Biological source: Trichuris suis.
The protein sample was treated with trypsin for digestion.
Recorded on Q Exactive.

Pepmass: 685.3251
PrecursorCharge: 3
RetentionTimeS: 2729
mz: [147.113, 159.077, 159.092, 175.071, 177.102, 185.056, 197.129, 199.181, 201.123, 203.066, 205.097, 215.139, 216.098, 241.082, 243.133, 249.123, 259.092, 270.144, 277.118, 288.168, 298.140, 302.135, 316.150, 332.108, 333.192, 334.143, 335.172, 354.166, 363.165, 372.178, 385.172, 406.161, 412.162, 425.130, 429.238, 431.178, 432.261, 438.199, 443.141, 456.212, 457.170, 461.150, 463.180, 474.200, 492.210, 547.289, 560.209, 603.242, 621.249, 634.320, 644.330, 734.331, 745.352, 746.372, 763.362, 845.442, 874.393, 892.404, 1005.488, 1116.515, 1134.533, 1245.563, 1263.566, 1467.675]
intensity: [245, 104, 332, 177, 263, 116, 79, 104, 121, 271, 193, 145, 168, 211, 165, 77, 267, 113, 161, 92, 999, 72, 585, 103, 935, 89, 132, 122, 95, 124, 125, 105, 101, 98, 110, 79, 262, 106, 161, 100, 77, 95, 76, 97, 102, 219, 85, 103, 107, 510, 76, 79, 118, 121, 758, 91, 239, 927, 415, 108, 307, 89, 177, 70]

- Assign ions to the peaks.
  147.113,y1
333.192,y2
432.261,y3
547.289,y4
634.320,y5
763.362,y6
892.404,y7
1005.488,y8
1134.533,y9
1263.566,y10
1467.675,y12
734.331,y12++
203.066,b2
316.150,b3
429.238,b4
644.330,b7
745.352,y6-H2O
874.393,y7-H2O
1116.515,y9-H2O
1245.563,y10-H2O
185.056,b2-H2O
298.140,b3-H2O
175.071,a2
159.077,SA internal
177.102,GF-CO internal
201.123,SL internal
205.097,GF internal
215.139,EL-CO internal
216.098,SAG internal
241.082,EE-H2O internal
243.133,EL internal
249.123,FE-CO internal
259.092,EE internal
277.118,FE internal
302.135,SDV internal
332.108,ESD internal
334.143,GFE internal
354.166,EEL-H2O internal
363.165,SAGF internal
372.178,EEL internal
406.161,FEE internal
431.178,ESDV internal
461.150,EESD internal
463.180,GFEE internal
159.092,immonium W

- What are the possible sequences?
  DSLISAGFEELEESDVWK
Chance of being right: 99%
Next best: none close

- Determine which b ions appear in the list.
  b2, b3, b4 and b7.

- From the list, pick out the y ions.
  y1, y2, y3, y4, y5, y6, y7, y8, y9, y10 and y12.

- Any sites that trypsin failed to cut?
  Count: 0.

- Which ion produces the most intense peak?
  m/z 298.140 is labelled b3-H2O, which refers to the first 3 residues (DSL), charge 1+ after loss of water.